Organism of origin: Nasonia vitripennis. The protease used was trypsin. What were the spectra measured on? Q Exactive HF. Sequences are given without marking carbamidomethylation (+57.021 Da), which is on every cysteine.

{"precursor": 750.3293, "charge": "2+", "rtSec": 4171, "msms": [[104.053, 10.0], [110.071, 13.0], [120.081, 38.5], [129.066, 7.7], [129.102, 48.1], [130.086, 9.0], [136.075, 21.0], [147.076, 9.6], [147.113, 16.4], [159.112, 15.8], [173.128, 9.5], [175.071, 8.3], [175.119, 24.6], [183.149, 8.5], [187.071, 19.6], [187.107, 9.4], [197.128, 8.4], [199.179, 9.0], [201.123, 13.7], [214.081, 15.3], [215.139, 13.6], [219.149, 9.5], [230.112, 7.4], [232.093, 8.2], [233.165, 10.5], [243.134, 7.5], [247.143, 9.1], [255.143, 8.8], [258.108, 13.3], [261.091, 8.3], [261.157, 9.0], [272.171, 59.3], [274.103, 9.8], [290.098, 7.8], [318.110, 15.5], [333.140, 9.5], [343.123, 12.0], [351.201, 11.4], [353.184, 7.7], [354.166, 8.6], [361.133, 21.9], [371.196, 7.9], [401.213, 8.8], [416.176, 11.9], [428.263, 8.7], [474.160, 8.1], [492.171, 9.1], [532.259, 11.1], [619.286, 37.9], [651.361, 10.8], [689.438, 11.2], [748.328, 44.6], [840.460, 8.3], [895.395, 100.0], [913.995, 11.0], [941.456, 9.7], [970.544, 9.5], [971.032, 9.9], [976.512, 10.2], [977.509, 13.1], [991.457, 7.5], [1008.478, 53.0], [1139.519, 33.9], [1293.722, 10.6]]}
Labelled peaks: immonium M (104.053) | immonium F (120.081) | a2 (147.076) | b2 (175.071) | y1 (175.119) | internal GE (187.071) | b3-H2O (214.081) | b3 (232.093) | internal LF-CO (233.165) | y2-NH3 (255.143) | internal EM (261.091) | internal LF (261.157) | y2 (272.171) | internal SGE (274.103) | internal GEM (318.110) | a4 (333.140) | b4-H2O (343.123) | b4 (361.133) | y3 (401.213) | b5-H2O (474.160) | b5 (492.171) | y4 (532.259) | y5 (619.286) | y6 (748.328) | y7 (895.395) | y8-NH3 (991.457) | y8 (1008.478) | y9 (1139.519)
Suggested sequence: SSGEMLFESMEPR (99%)
Mods: none
Precursor error: +0.6 ppm
Explained intensity: 59%
Bond coverage: 11 of 12
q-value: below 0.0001
Residues whose order the peaks leave open: none